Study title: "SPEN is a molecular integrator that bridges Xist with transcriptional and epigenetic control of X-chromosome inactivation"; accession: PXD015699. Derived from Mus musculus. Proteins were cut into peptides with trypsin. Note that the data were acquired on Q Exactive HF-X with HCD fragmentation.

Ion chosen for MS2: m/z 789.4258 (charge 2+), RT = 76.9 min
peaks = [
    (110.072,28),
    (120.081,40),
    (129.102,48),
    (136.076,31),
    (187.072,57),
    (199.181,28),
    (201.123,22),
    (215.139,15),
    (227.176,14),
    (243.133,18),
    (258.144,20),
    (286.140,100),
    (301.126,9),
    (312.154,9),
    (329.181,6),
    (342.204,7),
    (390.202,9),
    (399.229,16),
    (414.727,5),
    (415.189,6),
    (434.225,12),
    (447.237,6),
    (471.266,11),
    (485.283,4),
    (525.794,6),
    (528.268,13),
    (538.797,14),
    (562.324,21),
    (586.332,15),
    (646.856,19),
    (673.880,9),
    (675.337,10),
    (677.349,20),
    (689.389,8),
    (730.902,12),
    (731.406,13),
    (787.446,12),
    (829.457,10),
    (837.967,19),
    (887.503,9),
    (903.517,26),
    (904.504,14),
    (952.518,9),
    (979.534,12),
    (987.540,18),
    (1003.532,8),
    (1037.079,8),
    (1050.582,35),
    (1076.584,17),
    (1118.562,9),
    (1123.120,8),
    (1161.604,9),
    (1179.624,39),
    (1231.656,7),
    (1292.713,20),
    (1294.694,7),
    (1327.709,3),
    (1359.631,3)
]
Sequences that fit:
- DAVIEFLLDKSAEK	0.99
Monoisotopic mass: 1576.8348 Da
Precursor mass error: +1.4 ppm
Intensity explained: 63%
Bond coverage: 9 of 13
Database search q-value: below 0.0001
From protein: Replication termination factor 2 (Rtf2, Q99K95)
Protein positions: 60-73
Protein's organism: Mus musculus
Order taken from the database: D1-A2, A12-K14
Ion assignments: 286.140 = b3, 187.072 = b2, 129.102 = y1-H2O, 120.081 = F immonium, 1179.624 = y10, 1050.582 = y9, 199.181 = int LL-CO, 903.517 = y8, 562.324 = y5, 1292.713 = y11, 258.144 = a3, 677.349 = y6, 646.856 = y11^2, 243.133 = int IE, 399.229 = b4, 215.139 = int IE-CO, 227.176 = int LL, 528.268 = b5, 434.225 = y4, 675.337 = b6, 390.202 = int IEF, 1161.604 = y10-H2O, 342.204 = int VIE, 1231.656 = b11, 525.794 = y9^2, 329.181 = y3-H2O